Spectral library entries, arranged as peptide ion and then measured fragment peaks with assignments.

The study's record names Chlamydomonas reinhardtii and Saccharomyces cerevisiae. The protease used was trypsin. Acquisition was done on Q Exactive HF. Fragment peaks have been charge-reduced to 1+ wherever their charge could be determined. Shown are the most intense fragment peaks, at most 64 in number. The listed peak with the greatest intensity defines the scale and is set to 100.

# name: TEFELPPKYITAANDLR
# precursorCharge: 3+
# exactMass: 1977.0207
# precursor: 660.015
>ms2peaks
136.076:28 [imm Y]
140.071:6
147.113:15
169.135:8
171.113:6
173.130:7
175.119:17 [y1]
178.053:31
183.150:6
185.093:6
197.129:11
201.124:10
203.103:29 [a2]
210.026:25
215.139:10
217.082:10
226.156:8
228.135:6
231.097:35 [b2]
242.078:6
243.133:16
244.166:9
249.125:9
251.122:12
264.098:9
268.166:18
277.118:22
288.203:50 [y2]
323.209:13 [internal PPK]
377.182:8
378.167:7 [b3]
388.147:7
415.129:14
415.219:7
416.223:11
422.243:10
485.281:24
507.212:7 [b4]
528.211:12
578.329:11
579.332:11
586.332:8
588.312:12 [y5]
689.376:15
691.412:6
692.415:13
701.393:8
752.375:7
760.391:42 [y7]
776.405:28
814.476:7
847.446:20
873.479:23 [y8]
887.534:10
888.541:33
909.473:6
918.477:10
1036.539:13 [y9]
1037.529:7
1041.533:6
1071.543:15
1261.687:35 [y11]
1358.743:100 [y12]
1615.013:19
Confidence in the match: high

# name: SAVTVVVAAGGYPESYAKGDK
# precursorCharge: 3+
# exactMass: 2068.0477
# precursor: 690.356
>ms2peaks
147.113:15 [y1]
159.077:16 [b2]
169.135:5
171.113:8
171.149:10
173.129:11
175.119:19
178.054:11
183.113:9
185.166:6
197.130:6
199.144:13
201.124:24
210.026:10
213.124:5
219.151:7
240.135:8 [b3-H2O]
242.150:13 [internal VAA]
248.162:6
258.145:12 [b3]
270.181:8 [internal VVA]
285.136:6
300.193:10 [internal VTV]
321.156:6
330.109:6
341.182:21 [y6²⁺]
359.192:6 [b4]
361.246:7
392.192:5
428.262:17
440.249:14 [b5-H2O]
474.267:8
485.284:13
518.295:5 [y5]
520.291:10
618.325:6
632.341:7
646.334:6
673.348:9
676.360:10
704.325:8
733.349:6
751.408:7
768.392:9 [y7]
776.410:14
805.367:8
847.450:9
848.423:5
864.494:7
880.424:9
897.438:6 [y8]
917.526:13
918.504:12
994.483:100 [y9]
1011.464:13
1140.504:25
1214.577:10 [y11]
1271.595:41 [y12]
1342.633:17 [y13]
1342.644:10
1381.727:69
1413.659:8 [y14]
1413.675:12
1512.741:8 [y15]
Confidence in the match: high

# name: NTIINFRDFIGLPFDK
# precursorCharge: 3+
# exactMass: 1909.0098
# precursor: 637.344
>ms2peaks
134.994:6
136.076:3
143.082:3
147.113:8 [y1]
157.134:25
169.134:20
171.077:5
175.120:5
178.054:5
185.129:32
185.165:10
187.145:3
188.103:8 [a2]
197.129:17
198.089:5 [b2-H2O]
199.181:4
201.124:3
210.026:6
213.161:12
216.099:9 [b2]
219.149:8
223.480:8
233.166:7
239.176:5
247.145:4
261.160:16
262.138:10 [y2]
283.178:3
284.165:4
284.197:14
311.171:5 [b3-H2O]
321.167:4
360.157:11
360.230:10
397.281:3
409.207:4 [y3]
423.250:3
439.145:3
488.249:3 [y4-H2O]
506.261:31 [y4]
541.802:4
544.350:3
586.334:4
591.340:3
603.318:4
605.305:5
676.366:6 [y6]
718.391:6
734.878:3 [y12²⁺]
735.387:3
735.877:3
740.370:3
777.387:4
789.426:8
791.430:9 [y13²⁺]
886.478:100
936.512:3 [y8]
963.507:8
1048.591:4
1076.591:17
1082.597:46
1161.688:3
1189.663:10
1694.912:10 [y14]
Confidence in the match: high